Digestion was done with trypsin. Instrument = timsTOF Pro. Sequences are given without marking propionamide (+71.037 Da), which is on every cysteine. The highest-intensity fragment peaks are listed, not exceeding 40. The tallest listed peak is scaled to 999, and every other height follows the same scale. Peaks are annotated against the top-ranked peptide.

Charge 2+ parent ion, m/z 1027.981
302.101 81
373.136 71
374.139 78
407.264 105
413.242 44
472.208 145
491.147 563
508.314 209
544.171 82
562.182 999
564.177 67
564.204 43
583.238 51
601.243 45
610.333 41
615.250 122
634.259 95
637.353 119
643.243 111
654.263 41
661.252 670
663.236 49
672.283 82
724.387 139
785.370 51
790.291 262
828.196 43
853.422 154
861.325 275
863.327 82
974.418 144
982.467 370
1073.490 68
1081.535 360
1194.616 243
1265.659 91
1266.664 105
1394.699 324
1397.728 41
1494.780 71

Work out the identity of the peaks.
y3+ 407.264; y4+ 508.314; y5+ 637.353; y6+ 724.387; y7+ 853.422; y8+ 982.467; y9+ 1081.535; y10+ 1194.616; y11+ 1265.659; y12+ 1394.699; b4+ 491.147; b5+ 562.182; b6+ 661.252; b7+ 790.291; b8+ 861.325; b9+ 974.418; b10+ 1073.490; b5-H2O+ 544.171; b6-H2O+ 643.243; internal EGDA 373.136; y11+ 13C 1266.664

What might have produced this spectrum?
[Acetyl]-M[Oxidation]EGDAVEAIVEESETFIK, firm